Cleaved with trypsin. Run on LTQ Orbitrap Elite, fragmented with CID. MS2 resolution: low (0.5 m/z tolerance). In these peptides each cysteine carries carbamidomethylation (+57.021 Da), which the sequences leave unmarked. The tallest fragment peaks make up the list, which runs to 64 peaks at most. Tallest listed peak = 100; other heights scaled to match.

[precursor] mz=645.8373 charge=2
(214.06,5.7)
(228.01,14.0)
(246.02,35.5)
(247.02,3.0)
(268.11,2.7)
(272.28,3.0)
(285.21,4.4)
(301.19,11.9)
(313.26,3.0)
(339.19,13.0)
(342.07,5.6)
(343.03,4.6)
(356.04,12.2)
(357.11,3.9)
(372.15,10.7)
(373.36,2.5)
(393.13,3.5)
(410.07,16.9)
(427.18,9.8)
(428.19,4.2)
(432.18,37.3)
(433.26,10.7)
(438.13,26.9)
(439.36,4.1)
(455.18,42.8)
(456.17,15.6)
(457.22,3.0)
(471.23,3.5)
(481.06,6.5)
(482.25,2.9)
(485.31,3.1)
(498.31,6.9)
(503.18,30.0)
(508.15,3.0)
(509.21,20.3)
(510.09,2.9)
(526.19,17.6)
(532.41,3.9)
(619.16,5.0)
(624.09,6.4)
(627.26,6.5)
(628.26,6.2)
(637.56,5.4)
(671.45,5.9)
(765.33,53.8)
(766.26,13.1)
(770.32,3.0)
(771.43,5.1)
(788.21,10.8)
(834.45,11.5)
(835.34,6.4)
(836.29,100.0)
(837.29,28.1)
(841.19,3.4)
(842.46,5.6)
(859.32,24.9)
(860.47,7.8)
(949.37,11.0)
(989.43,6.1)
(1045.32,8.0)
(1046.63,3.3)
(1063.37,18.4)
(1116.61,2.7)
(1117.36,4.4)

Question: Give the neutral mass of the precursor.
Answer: Using (m/z − 1.00728) × 2, the mass is 1289.660 Da.

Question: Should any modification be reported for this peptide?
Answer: No modifications to list.

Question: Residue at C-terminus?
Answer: The residue is arginine (R).

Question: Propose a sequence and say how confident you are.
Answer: GAVNLADFAWAR
Chance of being right: 99%

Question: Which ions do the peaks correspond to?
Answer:
- b3, 228.01
- y2, 246.02
- b4, 342.07
- a5, 427.18
- y3, 432.18
- y3 13C, 433.26
- b5-NH3, 438.13
- b5, 455.18
- b5 13C, 456.17
- y4, 503.18
- b6-H2O, 508.15
- b6-NH3, 509.21
- b6-NH3 13C, 510.09
- b6, 526.19
- y6, 765.33
- y6 13C, 766.26
- b8-H2O, 770.32
- b8, 788.21
- y7, 836.29
- y7 13C, 837.29
- b9, 859.32
- b9 13C, 860.47
- y8, 949.37
- y9, 1063.37